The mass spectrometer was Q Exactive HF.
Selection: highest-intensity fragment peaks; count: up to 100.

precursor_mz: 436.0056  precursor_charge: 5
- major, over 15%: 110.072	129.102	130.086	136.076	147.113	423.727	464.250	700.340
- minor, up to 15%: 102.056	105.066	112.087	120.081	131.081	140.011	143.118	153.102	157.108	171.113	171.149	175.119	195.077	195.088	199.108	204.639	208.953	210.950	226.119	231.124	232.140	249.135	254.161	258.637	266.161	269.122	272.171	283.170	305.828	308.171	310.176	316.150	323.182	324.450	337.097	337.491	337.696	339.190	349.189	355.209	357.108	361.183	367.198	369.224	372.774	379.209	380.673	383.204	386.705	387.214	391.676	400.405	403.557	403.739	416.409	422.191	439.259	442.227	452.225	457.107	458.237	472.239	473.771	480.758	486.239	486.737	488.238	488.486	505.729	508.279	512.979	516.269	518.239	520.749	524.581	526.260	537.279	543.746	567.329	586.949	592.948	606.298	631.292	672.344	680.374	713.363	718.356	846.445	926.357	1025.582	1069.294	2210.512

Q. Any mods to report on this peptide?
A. Yep: oxidation on M9 and phosphorylation on S11.

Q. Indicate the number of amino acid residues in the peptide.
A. 18 amino acid residues.

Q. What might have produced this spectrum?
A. KHGLAHDEM[+15.9949]KS[+79.9663]PREPGYK
Estimated probability: 99%

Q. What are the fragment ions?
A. immonium E at 102.06; immonium H at 110.07; immonium R-NH3 at 112.09; y1-H2O at 129.10; y1-NH3 at 130.09; immonium Y at 136.08; y1 at 147.11; b2-NH3 at 249.14; b2 at 266.16; internal HGL at 308.17; y2 at 310.18; b3 at 323.18; y3-H2O at 349.19; y3 at 367.20; internal HGLA at 379.21; internal PRE at 383.20; p-H3PO4^5 at 416.41; y7^2 at 423.73; y8-H3PO4^2 at 458.24; y4 at 464.25; b9^2 at 518.24; internal PREPG at 537.28; internal PREPGY at 700.34; y7 at 846.45

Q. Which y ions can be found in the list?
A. y1, y2, y3, y4 and y7.

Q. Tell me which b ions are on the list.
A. b2, b3 and b9.